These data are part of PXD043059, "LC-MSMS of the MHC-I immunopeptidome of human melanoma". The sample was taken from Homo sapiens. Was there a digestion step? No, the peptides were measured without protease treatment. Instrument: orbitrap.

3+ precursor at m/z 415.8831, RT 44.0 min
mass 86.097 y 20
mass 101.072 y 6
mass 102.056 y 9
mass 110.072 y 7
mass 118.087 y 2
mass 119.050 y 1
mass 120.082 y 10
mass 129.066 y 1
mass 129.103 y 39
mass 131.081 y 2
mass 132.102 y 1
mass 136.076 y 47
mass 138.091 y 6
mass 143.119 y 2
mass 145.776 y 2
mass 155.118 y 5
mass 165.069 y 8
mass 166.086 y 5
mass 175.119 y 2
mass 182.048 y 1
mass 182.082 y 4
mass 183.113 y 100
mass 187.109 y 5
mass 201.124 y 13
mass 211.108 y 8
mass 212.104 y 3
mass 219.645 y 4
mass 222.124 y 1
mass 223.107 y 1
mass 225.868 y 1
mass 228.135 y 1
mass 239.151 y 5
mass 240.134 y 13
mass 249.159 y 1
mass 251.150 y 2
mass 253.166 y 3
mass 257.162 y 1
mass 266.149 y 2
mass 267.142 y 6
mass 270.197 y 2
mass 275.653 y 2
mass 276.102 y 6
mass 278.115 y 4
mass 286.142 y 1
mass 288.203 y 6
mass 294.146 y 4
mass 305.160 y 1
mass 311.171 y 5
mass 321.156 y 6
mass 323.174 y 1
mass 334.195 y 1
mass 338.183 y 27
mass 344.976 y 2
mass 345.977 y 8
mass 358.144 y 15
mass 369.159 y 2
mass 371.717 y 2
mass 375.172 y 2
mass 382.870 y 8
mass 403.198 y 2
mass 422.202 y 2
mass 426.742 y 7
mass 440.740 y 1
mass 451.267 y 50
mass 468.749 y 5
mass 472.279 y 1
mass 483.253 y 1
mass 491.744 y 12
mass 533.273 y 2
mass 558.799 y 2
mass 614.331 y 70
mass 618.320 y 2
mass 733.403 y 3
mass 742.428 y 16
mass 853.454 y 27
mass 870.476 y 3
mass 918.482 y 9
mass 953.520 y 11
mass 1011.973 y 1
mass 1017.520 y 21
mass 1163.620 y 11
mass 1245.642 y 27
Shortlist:
1) EVM[+15.9949]QKYIRY, probability 99%
Molecular formula: C56H88N14O16S
Precursor mass error: +4.1 ppm
Bonds covered: 7 of 8
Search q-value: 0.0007
Source protein: tRNA-dihydrouridine(20) synthase [NAD(P)+]-like (DUS2, Q9NX74)
Position in protein: 262-270
Measured neutral mass: 1244.627 Da
What each peak is: 614.33: y4, 451.27: y3, 136.08: immonium Y, 853.45: y6-NH3, 338.18: y2, 1017.52: y7, 86.10: immonium L/I, 742.43: y5, 358.14: b3-H2O, 201.12: a2, 953.52: y7-CH4SO, 102.06: a1, 211.11: b2-H2O, 321.16: y2-NH3, 276.10: internal-M[+15.9949]Q, 101.07: immonium Q, 182.08: y1, 371.72: y5++, 375.17: internal-VM[+15.9949]Q, 558.80: y8++, 257.16: internal-QK